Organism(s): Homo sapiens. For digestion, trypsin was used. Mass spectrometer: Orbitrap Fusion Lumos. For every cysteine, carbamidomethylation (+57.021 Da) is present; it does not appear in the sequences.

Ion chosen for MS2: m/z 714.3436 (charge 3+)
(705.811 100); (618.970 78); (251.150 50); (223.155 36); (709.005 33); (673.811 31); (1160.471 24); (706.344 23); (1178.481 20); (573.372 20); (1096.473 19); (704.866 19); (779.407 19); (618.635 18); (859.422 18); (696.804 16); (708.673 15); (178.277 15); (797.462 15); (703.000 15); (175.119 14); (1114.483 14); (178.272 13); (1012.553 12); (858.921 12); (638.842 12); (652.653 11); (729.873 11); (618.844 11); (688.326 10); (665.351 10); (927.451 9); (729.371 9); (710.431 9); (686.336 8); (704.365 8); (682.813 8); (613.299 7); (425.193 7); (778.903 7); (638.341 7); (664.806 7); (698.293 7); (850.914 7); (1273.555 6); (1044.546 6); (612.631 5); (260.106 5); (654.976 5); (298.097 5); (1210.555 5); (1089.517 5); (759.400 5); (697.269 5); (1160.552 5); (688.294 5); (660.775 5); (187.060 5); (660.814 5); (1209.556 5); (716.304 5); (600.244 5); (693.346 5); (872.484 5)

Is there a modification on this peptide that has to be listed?
Modifications to report: none.

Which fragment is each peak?
- y1 +R, 175.119
- y5, 573.372
- y6 +H, 710.431
- y7 +S, 797.462
- y9 +SQ, 1012.553
- y13^2, 729.371
- y14^2 +V, 778.903
- y15^2 +C, 858.921
- y16^2 +H, 927.451
- y16^3, 618.635
- b3 +WTH, 425.193
- b12^2, 716.304
- b10-17^2, 600.244
- precursor-17^3, 708.673
- precursor-17^3 iso1, 709.005
- y13^2 iso1, 729.873
- y15^2 iso1, 859.422

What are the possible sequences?
WTHCVETSQSQSHTLAIR (very high)